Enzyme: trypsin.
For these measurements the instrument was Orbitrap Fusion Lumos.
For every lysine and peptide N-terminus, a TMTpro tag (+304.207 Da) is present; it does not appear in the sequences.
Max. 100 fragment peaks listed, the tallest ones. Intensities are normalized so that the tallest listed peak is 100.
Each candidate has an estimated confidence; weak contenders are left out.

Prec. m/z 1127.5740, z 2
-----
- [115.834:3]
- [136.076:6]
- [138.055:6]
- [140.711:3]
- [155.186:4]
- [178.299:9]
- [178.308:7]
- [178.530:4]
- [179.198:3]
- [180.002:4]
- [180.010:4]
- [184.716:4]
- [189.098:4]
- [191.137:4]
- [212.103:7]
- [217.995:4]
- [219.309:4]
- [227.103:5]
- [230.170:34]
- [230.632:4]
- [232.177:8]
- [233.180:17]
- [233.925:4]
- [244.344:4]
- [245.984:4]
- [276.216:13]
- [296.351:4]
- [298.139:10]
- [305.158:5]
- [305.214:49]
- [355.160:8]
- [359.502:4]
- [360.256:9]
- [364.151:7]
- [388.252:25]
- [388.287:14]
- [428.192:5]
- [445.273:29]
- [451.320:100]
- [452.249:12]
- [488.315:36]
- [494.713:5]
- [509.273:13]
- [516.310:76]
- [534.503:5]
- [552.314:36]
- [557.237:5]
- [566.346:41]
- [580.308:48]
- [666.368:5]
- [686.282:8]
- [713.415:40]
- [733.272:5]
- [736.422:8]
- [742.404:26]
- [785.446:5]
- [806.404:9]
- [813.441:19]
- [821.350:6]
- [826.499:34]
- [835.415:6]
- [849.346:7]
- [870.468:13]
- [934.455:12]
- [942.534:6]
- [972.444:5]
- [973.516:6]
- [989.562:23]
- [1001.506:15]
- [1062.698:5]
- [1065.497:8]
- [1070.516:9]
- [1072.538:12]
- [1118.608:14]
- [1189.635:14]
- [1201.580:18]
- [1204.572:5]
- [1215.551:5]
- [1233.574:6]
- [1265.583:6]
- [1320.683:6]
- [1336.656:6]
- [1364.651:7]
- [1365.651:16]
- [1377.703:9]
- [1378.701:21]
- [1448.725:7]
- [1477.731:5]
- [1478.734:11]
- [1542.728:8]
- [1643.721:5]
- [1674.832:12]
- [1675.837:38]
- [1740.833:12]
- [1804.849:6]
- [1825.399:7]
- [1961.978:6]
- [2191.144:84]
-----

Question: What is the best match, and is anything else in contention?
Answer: M(+15.99)GAPEAGMAEYLFDK (0.99)

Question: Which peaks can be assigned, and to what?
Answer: 451.320 y1, 516.310 b3-64, 305.214 tag ion, 580.308 b3, 566.346 y2, 713.415 y3, 552.314 a3, 826.499 y4, 445.273 b2-64, 742.404 b5-64, 989.562 y5, 813.441 b6-64, 1201.580 b10-64, 1001.506 b8-64, 1118.608 y6, 1189.635 y7, 870.468 b7-64, 509.273 b2, 1674.832 y12, 452.249 b1, 934.455 b7, 1072.538 b9-64, 298.139 APE internal, 1377.703 y9, 806.404 b5, 1065.497 b8, 355.160 GAPE internal, 364.151 AEY internal, 1364.651 b11-64, 1320.683 y8, 1265.583 b10, 136.076 imm. Y, 1477.731 b12-64, 557.237 PEAGMA internal

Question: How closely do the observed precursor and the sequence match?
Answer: The deviation from the calculated m/z of 1127.5726 is +1.2 ppm.

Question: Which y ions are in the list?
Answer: y1, y2, y3, y4, y5, y6, y7, y8, y9 and y12.

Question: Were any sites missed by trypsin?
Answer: Missed sites: 0.